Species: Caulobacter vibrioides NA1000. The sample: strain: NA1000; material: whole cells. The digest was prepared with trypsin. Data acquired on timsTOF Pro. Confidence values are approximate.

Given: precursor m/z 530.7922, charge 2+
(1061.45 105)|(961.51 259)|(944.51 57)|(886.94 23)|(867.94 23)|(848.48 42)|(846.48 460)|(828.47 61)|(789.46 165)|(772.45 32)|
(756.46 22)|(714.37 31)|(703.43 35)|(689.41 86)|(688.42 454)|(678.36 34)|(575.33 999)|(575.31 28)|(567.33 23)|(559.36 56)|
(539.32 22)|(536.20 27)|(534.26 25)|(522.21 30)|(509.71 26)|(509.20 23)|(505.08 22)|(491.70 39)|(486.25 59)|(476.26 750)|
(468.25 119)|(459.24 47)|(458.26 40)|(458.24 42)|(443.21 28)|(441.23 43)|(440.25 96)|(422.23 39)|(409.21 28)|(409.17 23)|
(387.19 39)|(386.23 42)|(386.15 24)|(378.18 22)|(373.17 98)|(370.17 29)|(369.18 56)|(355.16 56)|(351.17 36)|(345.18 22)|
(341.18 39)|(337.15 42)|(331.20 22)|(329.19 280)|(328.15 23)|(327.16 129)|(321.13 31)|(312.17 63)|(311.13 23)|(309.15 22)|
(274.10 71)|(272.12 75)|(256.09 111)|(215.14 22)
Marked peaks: y3 at 329.19, y4 at 476.26, y5 at 575.33, y6 at 688.42, y7 at 789.46, y8 at 846.48, y9 at 961.51, b3 at 272.12, b4 at 373.17, b5 at 486.25, y3-NH3 at 312.17, y4-NH3 at 459.24, y7-H2O^2+ at 386.23, y8-H2O at 828.47, b4-H2O at 355.16, b5-H2O at 468.25, a4 at 345.18, a5 at 458.26, int TL at 215.14, int DGT-H2O at 256.09, int DGT at 274.10, int DGTL at 387.19
Top candidate: VDGTLVFPGR
Conf.: 0.99
Mods: none | Chemical formula: C48H77N13O14 | Theoretical neutral mass: 1059.5713 Da | Precursor error: -1.4 ppm | Matched intensity: 73% | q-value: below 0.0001 | Protein match: dITP/XTP pyrophosphatase (CC_0146, Q9ABS4) | Protein positions: 138-147 | Protein's organism: Caulobacter vibrioides